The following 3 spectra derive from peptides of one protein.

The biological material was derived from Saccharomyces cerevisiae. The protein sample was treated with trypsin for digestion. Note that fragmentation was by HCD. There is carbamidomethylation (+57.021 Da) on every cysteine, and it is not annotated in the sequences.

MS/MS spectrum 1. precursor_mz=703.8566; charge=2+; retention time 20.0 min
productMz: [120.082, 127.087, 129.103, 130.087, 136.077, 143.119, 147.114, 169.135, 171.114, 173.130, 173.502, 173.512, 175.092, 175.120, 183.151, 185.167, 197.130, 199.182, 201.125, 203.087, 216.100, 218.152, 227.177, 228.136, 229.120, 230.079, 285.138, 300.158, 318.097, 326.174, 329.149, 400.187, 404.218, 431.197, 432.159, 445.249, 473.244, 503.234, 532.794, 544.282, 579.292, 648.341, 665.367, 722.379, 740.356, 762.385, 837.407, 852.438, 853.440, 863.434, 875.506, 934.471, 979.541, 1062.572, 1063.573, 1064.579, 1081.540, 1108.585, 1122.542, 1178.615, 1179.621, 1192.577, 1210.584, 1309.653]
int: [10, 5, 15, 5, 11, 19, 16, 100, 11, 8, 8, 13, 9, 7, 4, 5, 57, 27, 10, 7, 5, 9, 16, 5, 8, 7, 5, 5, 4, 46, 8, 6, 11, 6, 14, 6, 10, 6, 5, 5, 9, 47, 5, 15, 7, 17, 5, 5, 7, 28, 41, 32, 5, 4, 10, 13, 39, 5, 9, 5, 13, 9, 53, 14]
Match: PVEFATNPFGEAK
Reliability: high
Annotation: 120.082 (imm(F)), 129.103 (y_1-18), 130.087 (y_1-17), 147.114 (y_1), 169.135 (a_2), 197.130 (b_2), 201.125 (y_2-17), 216.100 (internal TN), 218.152 (y_2), 229.120 (internal VE), 326.174 (b_3), 404.218 (y_4), 431.197 (internal PFGE), 445.249 (a_4), 473.244 (b_4), 544.282 (b_5), 648.341 (y_6), 762.385 (y_7), 863.434 (y_8), 934.471 (y_9), 1081.540 (y_10), 1192.577 (y_11-18), 1210.584 (y_11), 1309.653 (y_12)

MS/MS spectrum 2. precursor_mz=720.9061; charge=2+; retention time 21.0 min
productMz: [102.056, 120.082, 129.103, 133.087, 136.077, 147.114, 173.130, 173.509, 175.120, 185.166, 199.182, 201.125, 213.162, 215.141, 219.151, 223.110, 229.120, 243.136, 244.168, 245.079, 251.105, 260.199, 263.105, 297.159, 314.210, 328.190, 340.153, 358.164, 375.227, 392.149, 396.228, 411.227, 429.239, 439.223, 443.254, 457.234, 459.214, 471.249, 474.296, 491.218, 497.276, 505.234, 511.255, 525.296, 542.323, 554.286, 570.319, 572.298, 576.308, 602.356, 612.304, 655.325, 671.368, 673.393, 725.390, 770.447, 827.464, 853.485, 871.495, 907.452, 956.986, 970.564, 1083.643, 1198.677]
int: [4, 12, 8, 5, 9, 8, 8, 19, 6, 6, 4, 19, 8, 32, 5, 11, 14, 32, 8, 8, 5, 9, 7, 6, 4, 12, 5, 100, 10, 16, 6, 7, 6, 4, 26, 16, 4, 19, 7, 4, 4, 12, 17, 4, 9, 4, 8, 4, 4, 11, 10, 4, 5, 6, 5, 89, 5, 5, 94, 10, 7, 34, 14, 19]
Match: LEDLVTPAGAVDLK
Reliability: high
Annotation: 102.056 (imm(E)), 129.103 (y_1-18), 147.114 (y_1), 173.130 (internal VT-28), 185.166 (internal LV-28), 201.125 (internal VT), 213.162 (internal LV), 215.141 (a_2), 229.120 (internal DL), 243.136 (b_2), 245.079 (internal ED), 260.199 (y_2), 297.159 (internal PAGA), 314.210 (internal LVT), 328.190 (internal DLV), 340.153 (b_3-18), 358.164 (b_3), 375.227 (y_3), 396.228 (internal PAGAV), 429.239 (internal DLVT), 443.254 (a_4), 457.234 (internal EDLV), 471.249 (b_4), 474.296 (y_4), 511.255 (internal PAGAVD), 542.323 (y_11(2+)), 570.319 (b_5), 602.356 (y_6), 671.368 (b_6), 673.393 (y_7), 770.447 (y_8), 853.485 (y_9-18), 871.495 (y_9), 970.564 (y_10), 1083.643 (y_11), 1198.677 (y_12)

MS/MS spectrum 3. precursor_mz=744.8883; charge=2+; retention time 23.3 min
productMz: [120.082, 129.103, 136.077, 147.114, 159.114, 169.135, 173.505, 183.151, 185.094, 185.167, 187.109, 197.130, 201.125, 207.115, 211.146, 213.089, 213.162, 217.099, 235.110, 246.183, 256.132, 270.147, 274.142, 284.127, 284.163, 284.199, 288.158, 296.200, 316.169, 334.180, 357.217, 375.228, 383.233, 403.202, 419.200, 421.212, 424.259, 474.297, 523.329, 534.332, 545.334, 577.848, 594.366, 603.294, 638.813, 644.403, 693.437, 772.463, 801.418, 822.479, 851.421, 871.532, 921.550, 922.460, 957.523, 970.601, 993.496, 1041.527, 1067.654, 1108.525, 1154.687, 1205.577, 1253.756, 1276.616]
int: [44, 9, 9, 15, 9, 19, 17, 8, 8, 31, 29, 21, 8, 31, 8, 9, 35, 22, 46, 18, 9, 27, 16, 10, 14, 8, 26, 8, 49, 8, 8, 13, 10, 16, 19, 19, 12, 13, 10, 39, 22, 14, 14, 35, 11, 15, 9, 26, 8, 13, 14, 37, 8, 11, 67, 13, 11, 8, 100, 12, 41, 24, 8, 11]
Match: VIAPDAAFDDVLDK
Reliability: high
Annotation: 120.082 (imm(F)), 129.103 (y_1-18), 147.114 (y_1), 185.167 (a_2), 213.162 (b_2), 284.127 (internal APD), 284.199 (b_3), 357.217 (y_3-18), 375.228 (y_3), 474.297 (y_4), 603.294 (y_11(2+)), 638.813 (y_12(2+)), 851.421 (y_7), 922.460 (y_8), 993.496 (y_9), 1108.525 (y_10), 1205.577 (y_11), 1276.616 (y_12)

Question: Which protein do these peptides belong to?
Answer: Sulfite reductase [NADPH] flavoprotein component (MET10, P39692).

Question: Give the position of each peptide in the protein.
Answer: PVEFATNPFGEAK (2-14), VIAPDAAFDDVLDK (216-229), LEDLVTPAGAVDLK (767-780).

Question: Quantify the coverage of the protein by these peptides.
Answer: The covered part amounts to 41 of 1035 residues (4%).